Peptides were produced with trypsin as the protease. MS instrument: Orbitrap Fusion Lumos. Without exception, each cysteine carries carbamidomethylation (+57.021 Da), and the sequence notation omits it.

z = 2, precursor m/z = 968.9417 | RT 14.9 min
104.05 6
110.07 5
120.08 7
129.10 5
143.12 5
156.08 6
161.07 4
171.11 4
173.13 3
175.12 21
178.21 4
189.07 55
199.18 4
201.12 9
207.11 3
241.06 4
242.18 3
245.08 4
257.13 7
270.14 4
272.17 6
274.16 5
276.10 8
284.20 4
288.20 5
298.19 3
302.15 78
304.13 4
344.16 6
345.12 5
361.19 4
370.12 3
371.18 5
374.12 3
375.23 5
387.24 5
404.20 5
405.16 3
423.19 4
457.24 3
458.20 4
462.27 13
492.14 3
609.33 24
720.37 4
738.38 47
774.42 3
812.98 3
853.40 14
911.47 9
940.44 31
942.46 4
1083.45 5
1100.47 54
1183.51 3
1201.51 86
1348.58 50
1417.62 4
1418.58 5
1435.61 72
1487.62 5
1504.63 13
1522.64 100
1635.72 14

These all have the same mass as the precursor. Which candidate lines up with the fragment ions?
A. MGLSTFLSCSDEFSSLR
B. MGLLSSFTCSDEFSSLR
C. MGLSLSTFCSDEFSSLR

Best fit: B

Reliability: very high, 99%
Explained peaks: [(175.12, "y1"), (288.20, "y2"), (375.23, "y3"), (462.27, "y4"), (609.33, "y5"), (738.38, "y6"), (853.40, "y7"), (940.44, "y8"), (1100.47, "y9"), (1201.51, "y10"), (1348.58, "y11"), (1435.61, "y12"), (1522.64, "y13"), (1635.72, "y14"), (189.07, "b2"), (302.15, "b3"), (720.37, "y6-H2O"), (1183.51, "y10-H2O"), (1418.58, "y12-NH3"), (1504.63, "y13-H2O"), (161.07, "a2"), (274.16, "a3"), (143.12, "int(GL-CO)"), (171.11, "int(GL)"), (173.13, "int(LS-CO)"), (201.12, "int(LS)"), (245.08, "int(DE)"), (284.20, "int(GLL)"), (423.19, "int(SSFT)"), (492.14, "int(CSDE)"), (104.05, "immonium M"), (120.08, "immonium F")]